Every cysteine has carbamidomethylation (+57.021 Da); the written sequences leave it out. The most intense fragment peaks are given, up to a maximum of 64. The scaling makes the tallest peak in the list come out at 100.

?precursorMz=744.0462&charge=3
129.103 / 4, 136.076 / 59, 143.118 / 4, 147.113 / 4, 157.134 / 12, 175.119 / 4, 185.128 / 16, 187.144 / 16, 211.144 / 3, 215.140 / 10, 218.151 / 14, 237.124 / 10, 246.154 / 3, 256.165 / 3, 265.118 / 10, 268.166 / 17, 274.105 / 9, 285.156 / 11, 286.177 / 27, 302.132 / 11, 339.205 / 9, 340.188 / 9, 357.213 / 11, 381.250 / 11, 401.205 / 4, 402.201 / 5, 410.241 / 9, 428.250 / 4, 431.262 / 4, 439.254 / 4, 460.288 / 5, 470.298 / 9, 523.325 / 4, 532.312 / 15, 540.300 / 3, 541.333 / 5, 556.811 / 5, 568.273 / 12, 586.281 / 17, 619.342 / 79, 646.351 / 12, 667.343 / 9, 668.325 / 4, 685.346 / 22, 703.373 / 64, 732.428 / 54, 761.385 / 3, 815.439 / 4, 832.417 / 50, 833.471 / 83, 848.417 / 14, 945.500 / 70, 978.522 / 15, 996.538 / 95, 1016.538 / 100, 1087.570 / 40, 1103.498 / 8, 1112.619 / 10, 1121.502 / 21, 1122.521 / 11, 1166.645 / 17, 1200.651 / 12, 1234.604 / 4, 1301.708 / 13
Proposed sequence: VGQTEAVYSEGIYTLSTNVAK
Certainty: 99%
Theoretical neutral mass: 2229.1165 Da
Precursor mass error: +0.1 ppm
Matched intensity: 53%
Backbone bonds with an ion: 14 of 20
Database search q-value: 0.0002
Species: Trichoplusia ni
Precursor neutral mass: 2229.117 Da
Peak assignments:
  147.113 y1
  218.151 y2
  431.262 y4
  532.312 y5
  619.342 y6
  732.428 y7
  833.471 y8
  996.538 y9
  1166.645 y11
  285.156 b3
  586.281 b6
  685.346 b7
  848.417 b8
  1121.502 b11
  1234.604 b12
  978.522 y9-H2O
  568.273 b6-H2O
  667.343 b7-H2O
  668.325 b7-NH3
  1103.498 b11-H2O
  129.103 a2
  187.144 TL-CO internal
  215.140 TL internal
  237.124 YT-CO internal
  265.118 YT internal
  274.105 SEG internal
  302.132 TEA internal
  401.205 TEAV internal
  402.201 STNV internal
  136.076 immonium Y

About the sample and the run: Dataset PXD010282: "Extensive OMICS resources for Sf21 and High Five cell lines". The study covers Spodoptera frugiperda and Trichoplusia ni. Sample details: strain: High Five; material: cells; extract: tryptic peptides, high pH reversed-phase prefractionated; method: MaxQuant Andromeda peak list, HCD FTMS. The proteins had been digested by trypsin. Fragments with a clear isotope pattern were recalculated as singly charged ions.